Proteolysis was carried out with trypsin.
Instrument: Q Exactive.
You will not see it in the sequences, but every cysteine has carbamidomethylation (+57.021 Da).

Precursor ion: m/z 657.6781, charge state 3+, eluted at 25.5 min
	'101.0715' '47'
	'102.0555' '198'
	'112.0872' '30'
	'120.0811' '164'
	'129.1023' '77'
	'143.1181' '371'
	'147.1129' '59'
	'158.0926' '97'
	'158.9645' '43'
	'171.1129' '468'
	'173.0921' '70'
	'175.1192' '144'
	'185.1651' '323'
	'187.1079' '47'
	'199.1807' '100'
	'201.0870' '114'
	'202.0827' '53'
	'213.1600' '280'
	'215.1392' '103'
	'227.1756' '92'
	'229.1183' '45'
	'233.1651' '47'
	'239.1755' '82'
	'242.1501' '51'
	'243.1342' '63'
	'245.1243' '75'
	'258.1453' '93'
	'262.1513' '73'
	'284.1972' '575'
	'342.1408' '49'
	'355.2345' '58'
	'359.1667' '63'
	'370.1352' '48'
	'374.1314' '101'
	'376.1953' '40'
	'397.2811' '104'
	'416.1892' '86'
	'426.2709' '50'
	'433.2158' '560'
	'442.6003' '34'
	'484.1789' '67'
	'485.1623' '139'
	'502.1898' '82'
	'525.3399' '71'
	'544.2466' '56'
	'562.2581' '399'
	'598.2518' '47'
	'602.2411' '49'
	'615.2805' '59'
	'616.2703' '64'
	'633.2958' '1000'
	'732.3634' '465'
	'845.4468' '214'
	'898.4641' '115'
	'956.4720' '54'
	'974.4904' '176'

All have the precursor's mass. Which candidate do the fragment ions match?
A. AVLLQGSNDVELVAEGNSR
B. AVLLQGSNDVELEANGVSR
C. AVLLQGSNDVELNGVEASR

A, that is, AVLLQGSNDVELVAEGNSR.

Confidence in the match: 0.99
Peak labels: 101.0715 Imm-Q; 102.0555 Imm-E; 112.0872 Imm-R-NH3; 143.1181 a2; 158.0926 y1-NH3; 171.1129 b2; 173.0921 int AE-CO; 175.1192 y1; 185.1651 int VL-CO; 199.1807 int LL-CO; 201.0870 int AE; 202.0827 int SN; 213.1600 int VL; 215.1392 int EL-CO; 227.1756 int LL; 229.1183 int VE; 242.1501 int LQ; 243.1342 int EL; 245.1243 y2-NH3; 262.1513 y2; 284.1972 b3; 355.2345 int LLQ; 359.1667 y3-NH3; 374.1314 int GSND; 376.1953 y3; 397.2811 b4; 416.1892 y4-NH3; 433.2158 y4; 525.3399 b5; 544.2466 y5-H2O; 562.2581 y5; 615.2805 y6-H2O; 616.2703 y6-NH3; 633.2958 y6; 732.3634 y7; 845.4468 y8; 898.4641 b9; 956.4720 y9-H2O; 974.4904 y9